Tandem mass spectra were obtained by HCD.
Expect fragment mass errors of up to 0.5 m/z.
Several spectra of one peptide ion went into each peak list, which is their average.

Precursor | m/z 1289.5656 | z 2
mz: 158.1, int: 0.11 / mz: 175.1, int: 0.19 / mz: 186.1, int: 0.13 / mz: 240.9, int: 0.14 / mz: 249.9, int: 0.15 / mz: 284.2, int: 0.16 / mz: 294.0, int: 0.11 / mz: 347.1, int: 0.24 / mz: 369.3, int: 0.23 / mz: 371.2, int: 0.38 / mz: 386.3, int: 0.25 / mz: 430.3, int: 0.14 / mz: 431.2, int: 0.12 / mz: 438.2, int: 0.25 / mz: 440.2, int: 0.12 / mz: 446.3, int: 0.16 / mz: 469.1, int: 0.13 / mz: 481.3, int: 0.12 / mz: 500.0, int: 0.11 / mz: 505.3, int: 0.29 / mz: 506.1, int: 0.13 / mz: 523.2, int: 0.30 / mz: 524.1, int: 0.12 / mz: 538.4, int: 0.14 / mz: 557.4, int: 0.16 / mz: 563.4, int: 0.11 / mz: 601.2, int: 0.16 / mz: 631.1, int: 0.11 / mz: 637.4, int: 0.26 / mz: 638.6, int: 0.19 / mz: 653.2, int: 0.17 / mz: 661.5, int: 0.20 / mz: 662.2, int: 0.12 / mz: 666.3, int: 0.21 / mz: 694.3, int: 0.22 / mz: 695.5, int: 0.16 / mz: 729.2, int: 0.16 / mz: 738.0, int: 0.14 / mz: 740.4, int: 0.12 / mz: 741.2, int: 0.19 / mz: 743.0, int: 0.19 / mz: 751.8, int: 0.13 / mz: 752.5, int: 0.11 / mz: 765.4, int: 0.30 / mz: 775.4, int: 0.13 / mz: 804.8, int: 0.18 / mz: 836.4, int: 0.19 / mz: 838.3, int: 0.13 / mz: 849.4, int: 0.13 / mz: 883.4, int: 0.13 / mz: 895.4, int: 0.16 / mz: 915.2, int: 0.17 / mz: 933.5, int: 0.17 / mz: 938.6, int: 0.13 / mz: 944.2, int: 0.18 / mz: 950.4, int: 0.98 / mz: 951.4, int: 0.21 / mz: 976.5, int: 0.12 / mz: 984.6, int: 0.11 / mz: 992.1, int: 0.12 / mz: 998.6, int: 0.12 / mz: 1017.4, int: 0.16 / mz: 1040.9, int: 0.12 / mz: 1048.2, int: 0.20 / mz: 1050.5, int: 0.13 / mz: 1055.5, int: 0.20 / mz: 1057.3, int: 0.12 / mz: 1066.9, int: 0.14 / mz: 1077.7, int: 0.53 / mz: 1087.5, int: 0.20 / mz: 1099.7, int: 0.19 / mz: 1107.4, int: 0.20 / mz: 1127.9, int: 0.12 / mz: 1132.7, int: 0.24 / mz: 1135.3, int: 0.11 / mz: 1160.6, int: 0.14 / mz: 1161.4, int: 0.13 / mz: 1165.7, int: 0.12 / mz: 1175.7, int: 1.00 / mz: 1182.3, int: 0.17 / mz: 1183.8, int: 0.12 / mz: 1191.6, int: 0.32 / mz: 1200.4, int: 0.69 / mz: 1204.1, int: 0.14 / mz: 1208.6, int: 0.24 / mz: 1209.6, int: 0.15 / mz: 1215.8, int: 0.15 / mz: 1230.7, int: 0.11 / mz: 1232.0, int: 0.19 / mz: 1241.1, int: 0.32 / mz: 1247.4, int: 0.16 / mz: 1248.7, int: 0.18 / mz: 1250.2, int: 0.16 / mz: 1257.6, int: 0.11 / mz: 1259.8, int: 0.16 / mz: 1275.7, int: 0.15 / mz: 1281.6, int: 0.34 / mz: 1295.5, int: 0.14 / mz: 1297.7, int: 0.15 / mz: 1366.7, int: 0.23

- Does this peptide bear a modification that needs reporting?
  Yes, the following: oxidation on M18 and phosphorylation on S21.

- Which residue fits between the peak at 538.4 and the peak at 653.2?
  The difference is 114.8, which corresponds to aspartate (D), residue mass 115.0.

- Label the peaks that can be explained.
  y1 175.1
y3 371.2
y4 538.4
y5 653.2
b2 186.1
b4 386.3
b5 523.2
b6 637.4
b7 694.3
b8 765.4
b9 836.4
b10 950.4
y4-H3PO4 440.2
y7-H2O 895.4
y11-H3PO4 1247.4
b4-NH3 369.3
b5-H2O 505.3
b10-NH3 933.5
a7 666.3
a2 or y1-NH3 158.1
prec-H3PO4++ 1241.1
b5 M+1 524.1
b10 M+1 951.4

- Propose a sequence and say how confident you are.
  NAVTHNGAANPSVESTDM(ox)IDS(ph)PVR, firm

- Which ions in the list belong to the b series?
  b2, b4, b5, b6, b7, b8, b9 and b10.

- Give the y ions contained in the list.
  y1, y3, y4 and y5.

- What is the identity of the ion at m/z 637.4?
  Assignment for m/z 637.4: b6, i.e. the first 6 residues (NAVTHN), charge 1+.